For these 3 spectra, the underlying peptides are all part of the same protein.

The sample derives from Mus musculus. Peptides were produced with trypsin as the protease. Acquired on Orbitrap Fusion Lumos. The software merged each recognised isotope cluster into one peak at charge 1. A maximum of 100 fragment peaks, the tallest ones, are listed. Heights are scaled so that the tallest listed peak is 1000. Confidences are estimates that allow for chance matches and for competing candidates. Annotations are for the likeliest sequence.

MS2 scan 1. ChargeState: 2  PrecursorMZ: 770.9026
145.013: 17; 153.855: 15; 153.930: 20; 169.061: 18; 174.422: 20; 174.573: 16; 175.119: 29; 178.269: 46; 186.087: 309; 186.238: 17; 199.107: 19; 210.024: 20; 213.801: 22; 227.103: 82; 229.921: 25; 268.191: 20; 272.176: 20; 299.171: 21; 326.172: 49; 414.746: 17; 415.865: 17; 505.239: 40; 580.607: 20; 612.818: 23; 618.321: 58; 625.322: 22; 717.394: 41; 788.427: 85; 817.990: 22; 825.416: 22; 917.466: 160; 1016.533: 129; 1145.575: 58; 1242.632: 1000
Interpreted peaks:
* 169.06 = b2-NH3
* 175.12 = y1
* 186.09 = b2
* 199.11 = int. PE-CO
* 227.10 = int. PE
* 299.17 = b3
* 326.17 = int. PEV
* 505.24 = y4
* 612.82 = y11-H2O++
* 618.32 = y5
* 625.32 = int. PEVEAV
* 717.39 = y6
* 788.43 = y7
* 917.47 = y8
* 1016.53 = y9
* 1145.58 = y10
* 1242.63 = y11
Best match: ANIPEVEAVLNTDR (confidence 0.99)

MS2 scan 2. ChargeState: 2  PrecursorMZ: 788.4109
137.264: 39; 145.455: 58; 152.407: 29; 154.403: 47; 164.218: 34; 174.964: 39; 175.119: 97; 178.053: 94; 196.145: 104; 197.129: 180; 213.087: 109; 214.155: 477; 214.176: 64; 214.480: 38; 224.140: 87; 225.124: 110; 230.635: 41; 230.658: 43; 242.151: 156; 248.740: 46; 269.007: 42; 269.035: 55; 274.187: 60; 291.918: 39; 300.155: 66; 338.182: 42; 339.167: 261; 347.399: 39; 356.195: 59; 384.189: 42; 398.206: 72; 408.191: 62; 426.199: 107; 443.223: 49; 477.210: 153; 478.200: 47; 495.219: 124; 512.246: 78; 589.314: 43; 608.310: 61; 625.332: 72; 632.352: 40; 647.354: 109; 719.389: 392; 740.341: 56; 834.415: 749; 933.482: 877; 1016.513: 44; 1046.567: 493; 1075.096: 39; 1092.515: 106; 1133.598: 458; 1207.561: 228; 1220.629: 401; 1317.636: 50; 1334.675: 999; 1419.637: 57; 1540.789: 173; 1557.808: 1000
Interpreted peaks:
* 175.12 = y1
* 214.16 = a2
* 224.14 = b2-H2O
* 225.12 = b2-NH3
* 242.15 = b2
* 274.19 = y2
* 338.18 = b3-H2O
* 339.17 = b3-NH3
* 356.20 = b3
* 426.20 = b4-NH3
* 443.22 = b4
* 512.25 = b5-H2O
* 625.33 = b6-H2O
* 632.35 = y5
* 719.39 = y6
* 834.42 = y7
* 933.48 = y8
* 1046.57 = y9
* 1133.60 = y10
* 1220.63 = y11
* 1317.64 = y12-NH3
* 1334.68 = y12
Best match: QINSSLVDSNMLVR (confidence 0.99)

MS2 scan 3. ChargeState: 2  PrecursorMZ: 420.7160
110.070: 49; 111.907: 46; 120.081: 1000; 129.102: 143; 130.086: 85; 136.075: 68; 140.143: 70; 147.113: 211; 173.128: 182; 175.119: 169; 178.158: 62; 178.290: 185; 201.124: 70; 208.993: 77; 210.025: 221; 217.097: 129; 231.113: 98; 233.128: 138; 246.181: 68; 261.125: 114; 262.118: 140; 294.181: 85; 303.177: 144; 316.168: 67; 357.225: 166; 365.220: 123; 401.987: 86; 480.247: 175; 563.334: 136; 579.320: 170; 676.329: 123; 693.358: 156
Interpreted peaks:
* 120.08 = immonium F
* 129.10 = y1-H2O
* 130.09 = y1-NH3
* 147.11 = y1
* 262.12 = b2
* 294.18 = y2
* 365.22 = y3
* 480.25 = y4
* 579.32 = y5
* 676.33 = y6-NH3
* 693.36 = y6
Best match: FNVDAFK (confidence 0.99)

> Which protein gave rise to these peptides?
Short transient receptor potential channel 4-associated protein (Trpc4ap, Q9JLV2).

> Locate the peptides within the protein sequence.
ANIPEVEAVLNTDR (491-504), FNVDAFK (592-598), QINSSLVDSNMLVR (616-629).

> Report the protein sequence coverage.
Out of 797 residues, 35; that is 4%.